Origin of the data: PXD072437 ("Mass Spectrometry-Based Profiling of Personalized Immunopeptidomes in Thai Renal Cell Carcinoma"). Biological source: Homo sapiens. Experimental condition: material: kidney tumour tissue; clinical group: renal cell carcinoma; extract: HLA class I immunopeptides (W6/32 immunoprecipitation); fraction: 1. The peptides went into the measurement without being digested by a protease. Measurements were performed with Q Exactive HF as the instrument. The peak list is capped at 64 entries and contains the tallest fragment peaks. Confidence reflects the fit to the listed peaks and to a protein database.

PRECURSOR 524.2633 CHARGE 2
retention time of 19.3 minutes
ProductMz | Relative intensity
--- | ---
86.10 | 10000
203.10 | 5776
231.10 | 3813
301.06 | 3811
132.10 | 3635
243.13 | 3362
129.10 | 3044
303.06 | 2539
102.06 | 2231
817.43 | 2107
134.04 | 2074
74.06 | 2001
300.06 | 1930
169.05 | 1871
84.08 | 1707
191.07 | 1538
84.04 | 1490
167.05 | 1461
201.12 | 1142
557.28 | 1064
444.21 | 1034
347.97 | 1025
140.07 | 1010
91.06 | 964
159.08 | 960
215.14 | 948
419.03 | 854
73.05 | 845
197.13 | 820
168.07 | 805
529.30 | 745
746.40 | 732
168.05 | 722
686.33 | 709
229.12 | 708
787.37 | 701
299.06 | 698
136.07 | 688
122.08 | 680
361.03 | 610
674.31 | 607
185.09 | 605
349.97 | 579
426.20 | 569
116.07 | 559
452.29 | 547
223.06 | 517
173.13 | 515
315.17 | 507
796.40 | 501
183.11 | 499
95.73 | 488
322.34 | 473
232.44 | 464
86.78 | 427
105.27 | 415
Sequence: TEADKEIEL [confident]
Mods: none; Chemical formula: C44H74N10O19; Precursor error: -1.1 ppm; Intensity explained: 49%; Bond coverage: 5 of 8; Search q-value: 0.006; Residues the ladder does not order: T1-E2, D4-E6
Explained peaks: y1 132.10, y6 746.40, y7 817.43, b2 231.10, b6 674.31, b7 787.37, y2-H2O 243.13, a1 74.06, a2 203.10, int. ADK 315.17, int. EADK 444.21, E-H2O immonium 84.04, K-NH3 immonium 84.08, L/I immonium 86.10, E immonium 102.06